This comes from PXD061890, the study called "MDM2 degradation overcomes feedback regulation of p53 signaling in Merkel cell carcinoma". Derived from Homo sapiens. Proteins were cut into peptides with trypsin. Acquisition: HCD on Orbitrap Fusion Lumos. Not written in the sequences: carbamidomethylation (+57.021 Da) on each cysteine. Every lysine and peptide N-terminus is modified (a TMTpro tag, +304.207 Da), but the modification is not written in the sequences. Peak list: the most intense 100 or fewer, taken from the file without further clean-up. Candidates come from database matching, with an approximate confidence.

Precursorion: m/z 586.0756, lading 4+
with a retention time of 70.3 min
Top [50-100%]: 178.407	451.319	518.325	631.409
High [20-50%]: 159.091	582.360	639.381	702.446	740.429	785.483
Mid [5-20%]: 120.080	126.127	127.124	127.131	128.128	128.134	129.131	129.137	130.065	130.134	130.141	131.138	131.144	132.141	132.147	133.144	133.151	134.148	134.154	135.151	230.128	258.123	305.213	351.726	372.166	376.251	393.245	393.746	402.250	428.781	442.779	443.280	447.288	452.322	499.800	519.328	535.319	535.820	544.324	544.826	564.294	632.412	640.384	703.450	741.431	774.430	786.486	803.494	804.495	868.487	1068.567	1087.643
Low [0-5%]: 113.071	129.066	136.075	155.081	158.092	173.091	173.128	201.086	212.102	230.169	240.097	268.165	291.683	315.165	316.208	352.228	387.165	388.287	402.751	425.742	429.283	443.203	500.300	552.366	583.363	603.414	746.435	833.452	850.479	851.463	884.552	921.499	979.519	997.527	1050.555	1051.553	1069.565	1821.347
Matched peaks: 451.319 -> y1 +K, 582.360 -> y2 +M, 291.683 -> y2(2+), 639.381 -> y3 +G, 740.429 -> y4 +T, 868.487 -> y5 +Q, 997.527 -> y6 +E, 1068.567 -> y7 +A, 376.251 -> b1 +A, 447.288 -> b2 +A, 518.325 -> b3 +A, 631.409 -> b4 +L, 702.446 -> b5 +A, 803.494 -> b6 +T, 1087.643 -> b9 +VNA, 850.479 -> y5-H2O, 851.463 -> y5-NH3, 425.742 -> y5-H2O(2+), 979.519 -> y6-H2O, 1050.555 -> y7-H2O, 785.483 -> b6-H2O, 884.552 -> b7-H2O, 603.414 -> a4, 155.081 -> internal-AT-H2O, 173.091 -> internal-AT, 201.086 -> internal-AE, 230.128 -> internal-AW-CO, 258.123 -> internal-AW, 315.165 -> internal-TVN, 372.166 -> internal-NAW, 387.165 -> internal-WAE, 443.203 -> internal-NAWA, 159.091 -> W immonium, 305.213 -> whole tag, 126.127 -> reporter, 127.124 -> reporter, 127.131 -> reporter, 128.128 -> reporter, 128.134 -> reporter, 129.131 -> reporter, 129.137 -> reporter, 130.134 -> reporter, 130.141 -> reporter, 131.138 -> reporter, 131.144 -> reporter, 132.141 -> reporter, 132.147 -> reporter, 133.144 -> reporter, 133.151 -> reporter, 134.148 -> reporter, 134.154 -> reporter, 135.151 -> reporter, 452.322 -> y1+i, 519.328 -> b3+i, 583.363 -> y2+i, 632.412 -> b4+i, 640.384 -> y3+i, 703.450 -> b5+i, 741.431 -> y4+i, 786.486 -> b6-H2O+i, 804.495 -> b6+i, 1051.553 -> y7-H2O+i, 1069.565 -> y7+i
Plausible peptides:
#1 AAALATVNAWAEQTGMK	99%
Mods: only the fixed ones | Elemental formula: C91[13C]14H171N23[15N]4O30S | Theoretical neutral mass: 2340.2757 Da | Explained intensity: 70% | Bond coverage: 14 of 16 | Species: Homo sapiens | Residues the ladder does not order: V7-A9